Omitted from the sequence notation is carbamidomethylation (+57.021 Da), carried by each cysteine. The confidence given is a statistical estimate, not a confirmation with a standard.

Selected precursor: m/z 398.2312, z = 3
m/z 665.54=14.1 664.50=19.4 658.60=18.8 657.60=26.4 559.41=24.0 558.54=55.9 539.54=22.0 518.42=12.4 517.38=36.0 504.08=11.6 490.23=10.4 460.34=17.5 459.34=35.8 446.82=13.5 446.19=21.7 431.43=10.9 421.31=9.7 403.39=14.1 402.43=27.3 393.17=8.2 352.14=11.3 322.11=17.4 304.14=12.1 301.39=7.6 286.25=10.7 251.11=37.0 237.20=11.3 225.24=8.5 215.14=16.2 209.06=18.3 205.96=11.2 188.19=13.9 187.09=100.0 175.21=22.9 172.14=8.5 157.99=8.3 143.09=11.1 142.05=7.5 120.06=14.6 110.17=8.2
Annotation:
175.21	y1 +R
402.43	y4 +GIG
459.34	y5 +G
558.54	y6 +V
657.60	y7 +V
490.23	y10 2+ +PSH
187.09	a2
215.14	b2 or y2-NH3
110.17	imm. H
559.41	y6 13C
Best match: TLPSHVVGGIGR [98%]
Mods: none
Formula: C52H89N17O15
Calculated mass: 1191.6724 Da
Error: -0.5 ppm
Intensity explained: 43%
Bonds covered: 6 of 11
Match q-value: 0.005
Stretches of unproven order: T1-L2, P3-H5, G9-G11

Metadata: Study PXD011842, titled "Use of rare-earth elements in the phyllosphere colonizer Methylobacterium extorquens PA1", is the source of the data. Species: Methylorubrum extorquens PA1. Recorded for this sample: strain: PA1; material: bacterial cells. Cleaved with trypsin. Tandem mass spectra were obtained on Orbitrap Fusion by means of HCD fragmentation. Expect fragment mass errors of up to 0.5 m/z.